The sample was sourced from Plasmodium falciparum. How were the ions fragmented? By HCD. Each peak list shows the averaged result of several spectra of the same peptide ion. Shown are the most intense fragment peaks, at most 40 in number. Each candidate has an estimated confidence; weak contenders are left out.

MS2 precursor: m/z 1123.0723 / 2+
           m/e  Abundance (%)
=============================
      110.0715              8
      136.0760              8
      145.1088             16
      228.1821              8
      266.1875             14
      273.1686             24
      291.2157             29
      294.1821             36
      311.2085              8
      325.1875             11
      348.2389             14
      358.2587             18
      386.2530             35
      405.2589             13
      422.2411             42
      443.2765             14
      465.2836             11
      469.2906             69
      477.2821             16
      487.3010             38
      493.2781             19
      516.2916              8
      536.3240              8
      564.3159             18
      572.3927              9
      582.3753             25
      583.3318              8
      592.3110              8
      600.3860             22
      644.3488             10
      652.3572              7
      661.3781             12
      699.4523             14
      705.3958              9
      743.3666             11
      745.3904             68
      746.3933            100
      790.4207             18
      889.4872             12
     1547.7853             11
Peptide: [iTRAQ4plex]-HSTIC[Carbamidomethyl]IILNDNDLDEGK[iTRAQ4plex]
Est. probability: 90%
Intensity explained: 14%
Backbone bonds with an ion: 7 of 16
Stretches of unproven order: H1-I4, I6-D12
Fragment annotation:
291.2157,y1
145.1088,intact tag
477.2821,y3
348.2389,y2
743.3666,b5
705.3958,y5
583.3318,b4
592.3110,y4
110.0715,immonium H